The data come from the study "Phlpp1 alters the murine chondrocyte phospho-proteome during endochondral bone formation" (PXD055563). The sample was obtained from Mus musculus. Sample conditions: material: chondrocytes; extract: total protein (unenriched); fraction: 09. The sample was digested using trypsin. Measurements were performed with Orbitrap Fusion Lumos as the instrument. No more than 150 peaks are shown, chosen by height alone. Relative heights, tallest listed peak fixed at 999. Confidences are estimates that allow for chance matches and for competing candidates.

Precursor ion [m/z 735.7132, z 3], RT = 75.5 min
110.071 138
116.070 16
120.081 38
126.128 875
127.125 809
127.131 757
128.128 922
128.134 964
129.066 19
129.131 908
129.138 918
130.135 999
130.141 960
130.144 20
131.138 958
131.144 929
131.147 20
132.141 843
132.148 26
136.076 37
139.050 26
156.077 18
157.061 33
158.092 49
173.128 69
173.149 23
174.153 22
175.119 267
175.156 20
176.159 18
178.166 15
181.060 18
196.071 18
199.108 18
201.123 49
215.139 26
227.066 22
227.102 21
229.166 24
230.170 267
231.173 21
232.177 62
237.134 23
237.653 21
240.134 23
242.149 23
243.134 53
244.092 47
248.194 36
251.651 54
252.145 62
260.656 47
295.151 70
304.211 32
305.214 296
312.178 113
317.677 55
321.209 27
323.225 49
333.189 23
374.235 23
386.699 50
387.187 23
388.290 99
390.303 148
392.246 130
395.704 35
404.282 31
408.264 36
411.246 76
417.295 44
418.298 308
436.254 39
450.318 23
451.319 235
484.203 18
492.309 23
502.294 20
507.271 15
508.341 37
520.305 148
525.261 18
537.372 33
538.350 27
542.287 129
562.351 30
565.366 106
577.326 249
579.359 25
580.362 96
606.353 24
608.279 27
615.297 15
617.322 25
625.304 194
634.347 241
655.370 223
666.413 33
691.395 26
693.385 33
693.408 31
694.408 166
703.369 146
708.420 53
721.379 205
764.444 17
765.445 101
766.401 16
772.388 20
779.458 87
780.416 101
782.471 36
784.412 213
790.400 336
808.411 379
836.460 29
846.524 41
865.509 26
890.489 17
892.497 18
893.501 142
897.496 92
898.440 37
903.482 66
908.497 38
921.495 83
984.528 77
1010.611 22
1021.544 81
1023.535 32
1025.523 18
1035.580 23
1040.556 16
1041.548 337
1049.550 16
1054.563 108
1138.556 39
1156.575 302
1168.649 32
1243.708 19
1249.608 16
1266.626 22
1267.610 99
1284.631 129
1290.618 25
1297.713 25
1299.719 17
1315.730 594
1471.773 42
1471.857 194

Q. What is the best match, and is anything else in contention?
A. [TMTpro]-SQGGSSLQDGSLELMVHR (0.99)

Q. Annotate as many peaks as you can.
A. 175.119 = y1; 312.178 = y2; 411.246 = y3; 542.287 = y4; 655.370 = y5; 784.412 = y6; 897.496 = y7; 984.528 = y8; 1041.548 = y9; 1156.575 = y10; 1284.631 = y11; 392.246 = b1; 520.305 = b2; 577.326 = b3; 634.347 = b4; 721.379 = b5; 808.411 = b6; 921.495 = b7; 1049.550 = b8; 158.092 = y1-17; 295.151 = y2-17; 525.261 = y4-17; 766.401 = y6-18; 1023.535 = y9-18; 1138.556 = y10-18; 1266.626 = y11-18; 1267.610 = y11-17; 898.440 = y17-18(2+); 502.294 = b2-18; 617.322 = b4-17; 703.369 = b5-18; 790.400 = b6-18; 903.482 = b7-18; 1290.618 = b11-18; 492.309 = a2; 606.353 = a4; 693.385 = a5; 780.416 = a6; 893.501 = a7; 173.128 = internal SL-28; 201.123 = internal SL; 215.139 = internal LE-28; 237.134 = internal VH; 242.149 = internal LQ; 243.134 = internal LE; 244.092 = internal QD; 387.187 = internal GSLE; 110.071 = imm(H); 305.214 = cleaved tag; 126.128 = reporter; 127.125 = reporter; 127.131 = reporter; 128.128 = reporter; 128.134 = reporter; 129.131 = reporter; 129.138 = reporter; 130.135 = reporter; 130.141 = reporter; 130.144 = reporter; 131.138 = reporter; 131.144 = reporter; 131.147 = reporter; 132.141 = reporter; 132.148 = reporter

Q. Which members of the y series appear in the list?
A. y1, y2, y3, y4, y5, y6, y7, y8, y9, y10 and y11.